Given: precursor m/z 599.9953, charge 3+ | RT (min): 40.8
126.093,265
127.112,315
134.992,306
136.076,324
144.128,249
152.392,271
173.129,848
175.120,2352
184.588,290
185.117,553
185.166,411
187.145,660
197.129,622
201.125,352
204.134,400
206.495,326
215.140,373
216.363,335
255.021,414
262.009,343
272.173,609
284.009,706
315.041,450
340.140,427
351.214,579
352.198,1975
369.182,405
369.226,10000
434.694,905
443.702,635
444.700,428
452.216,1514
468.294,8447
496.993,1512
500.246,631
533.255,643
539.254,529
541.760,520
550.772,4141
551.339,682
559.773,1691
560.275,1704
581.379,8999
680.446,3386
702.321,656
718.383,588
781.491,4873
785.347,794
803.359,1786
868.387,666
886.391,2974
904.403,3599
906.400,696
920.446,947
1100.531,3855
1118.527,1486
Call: PPQESYTTITVLVPPR - near certain, 99%
Modifications: none; Calculated monoisotopic mass: 1796.9672 Da; Error: -1.8 ppm; Bonds covered: 10 of 15; Protein's organism: Homo sapiens; Neutral mass: 1796.964 Da; Residues whose order the peaks leave open: P1-E4, S5-T7
Ions assigned: 175.120: y1, 272.173: y2, 369.226: y3, 185.117: y3 2+, 468.294: y4, 581.379: y5, 680.446: y6, 781.491: y7, 452.216: b4, 803.359: b7, 904.403: b8, 351.214: y3-H2O, 352.198: y3-NH3, 785.347: b7-H2O, 886.391: b8-H2O, 1100.531: b10-H2O, 173.129: int(TV-CO), 187.145: int(TI-CO), 197.129: int(VP), 201.125: int(TV), 215.140: int(TI), 136.076: imm Y

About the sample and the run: The biological source of the sample is Homo sapiens. Fragmentation type: HCD.